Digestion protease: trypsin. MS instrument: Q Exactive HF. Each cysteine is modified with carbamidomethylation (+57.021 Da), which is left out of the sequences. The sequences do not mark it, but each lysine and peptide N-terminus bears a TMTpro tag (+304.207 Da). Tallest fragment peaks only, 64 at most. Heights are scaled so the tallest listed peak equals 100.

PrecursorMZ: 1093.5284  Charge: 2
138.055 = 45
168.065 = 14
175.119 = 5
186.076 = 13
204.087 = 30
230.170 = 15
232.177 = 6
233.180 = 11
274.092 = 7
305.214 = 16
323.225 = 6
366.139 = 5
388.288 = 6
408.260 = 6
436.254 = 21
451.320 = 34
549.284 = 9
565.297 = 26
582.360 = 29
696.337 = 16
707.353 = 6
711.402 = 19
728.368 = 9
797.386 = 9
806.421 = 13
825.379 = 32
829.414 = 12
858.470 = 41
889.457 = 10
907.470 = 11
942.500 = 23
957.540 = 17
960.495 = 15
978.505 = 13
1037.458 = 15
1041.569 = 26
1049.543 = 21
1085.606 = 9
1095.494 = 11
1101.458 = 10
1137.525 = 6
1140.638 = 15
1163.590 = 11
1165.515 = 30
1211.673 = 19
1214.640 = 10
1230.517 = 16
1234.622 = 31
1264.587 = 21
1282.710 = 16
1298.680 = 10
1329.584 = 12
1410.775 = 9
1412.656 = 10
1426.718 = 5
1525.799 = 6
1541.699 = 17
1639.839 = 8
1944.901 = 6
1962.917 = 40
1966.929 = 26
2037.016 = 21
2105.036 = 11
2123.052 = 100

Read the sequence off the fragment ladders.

Precursor m/z 1093.5284, charge 2+, neutral mass 2185.042 Da.

y ladder, read from the C-terminal end, beginning with water plus a proton (19.018):
y1 451.320: +432.302 = K(+304.21)
y2 582.360: +131.040 = M
y3 711.402: +129.042 = E
y4 858.470: +147.068 = F
y5 957.540: +99.070 = V
y6 1085.606: +128.066 = Q
y7 1214.640: +129.034 = E
Spacing between the final y ion and MH+: 971.41 = a gap, not read here

b series read N-terminus first; origin at a proton (1.007):
b1 436.254: +435.247 = M with the terminal +304.21
b2 565.297: +129.043 = E
b3 696.337: +131.040 = M
b4 825.379: +129.042 = E
b6 1101.458: +276.079 = a mass that would fit E + M(+15.99)

From b 825.379, y 1214.640 and the neutral mass: 147.04 = M(+15.99)

The spectrum matches MEMEM(+15.99)EQVFEMK, whose calculated mass is 2185.042 Da.

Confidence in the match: 99%
Assignments: {"305.214": "cleaved tag", "408.260": "a1", "436.254": "b1", "451.320": "y1", "565.297": "b2", "582.360": "y2", "696.337": "b3", "711.402": "y3", "797.386": "a4", "825.379": "b4", "858.470": "y4", "957.540": "y5", "1037.458": "b6-CH4SO", "1085.606": "y6", "1101.458": "b6", "1165.515": "b7-CH4SO", "1214.640": "y7", "1264.587": "b8-CH4SO", "1426.718": "y9-CH4SO"}